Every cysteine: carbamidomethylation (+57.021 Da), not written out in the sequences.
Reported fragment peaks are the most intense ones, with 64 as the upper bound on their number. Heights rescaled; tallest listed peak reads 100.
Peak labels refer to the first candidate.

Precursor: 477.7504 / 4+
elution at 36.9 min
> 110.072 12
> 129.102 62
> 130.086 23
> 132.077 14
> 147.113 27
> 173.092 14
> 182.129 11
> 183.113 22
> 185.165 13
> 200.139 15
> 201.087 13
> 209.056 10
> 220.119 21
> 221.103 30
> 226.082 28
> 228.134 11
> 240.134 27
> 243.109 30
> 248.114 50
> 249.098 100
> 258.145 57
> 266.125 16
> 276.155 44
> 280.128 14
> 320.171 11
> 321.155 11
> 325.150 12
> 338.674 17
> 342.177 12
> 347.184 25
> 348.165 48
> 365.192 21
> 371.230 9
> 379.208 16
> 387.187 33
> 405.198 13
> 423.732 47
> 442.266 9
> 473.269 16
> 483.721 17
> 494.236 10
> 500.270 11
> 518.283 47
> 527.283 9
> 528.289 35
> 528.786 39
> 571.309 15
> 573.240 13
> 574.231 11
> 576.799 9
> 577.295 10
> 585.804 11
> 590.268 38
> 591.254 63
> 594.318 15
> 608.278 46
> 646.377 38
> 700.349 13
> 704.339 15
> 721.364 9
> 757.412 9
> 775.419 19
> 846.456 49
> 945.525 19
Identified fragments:
y1	147.113
y2	276.155
y3	405.198
y4	518.283
y5	646.377
y6	775.419
y7	846.456
y7^2	423.732
y8	945.525
y8^2	473.269
y10^2	594.318
b2	266.125
b3	365.192
b4	494.236
b5	608.278
b6	721.364
y1-H2O	129.102
y1-NH3	130.086
y2-H2O	258.145
y3-H2O	387.187
y4-H2O	500.270
y6-H2O	757.412
y6-H2O^2	379.208
y9-H2O^2	528.289
y9-NH3^2	528.786
y10-NH3^2	585.804
b2-H2O	248.114
b2-NH3	249.098
b3-H2O	347.184
b3-NH3	348.165
b5-H2O	590.268
b5-NH3	591.254
b6-NH3	704.339
internal AE-CO	173.092
internal NL-CO	200.139
internal AE	201.087
internal NL	228.134
internal NQ	243.109
internal NLN	342.177
internal EKL	371.230
internal AEKL	442.266
imm H	110.072
Hits:
  QHVENLNQVAEKLEEK, probability 0.99
Modifications: none | Explained intensity: 78% | Bond coverage: 13 of 15 | Organism: Homo sapiens | Measured neutral mass: 1906.972 Da | Order taken from the database: Q1-H2, N7-Q8

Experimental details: Biological source: Homo sapiens. Protease used: trypsin. Fragmentation = HCD.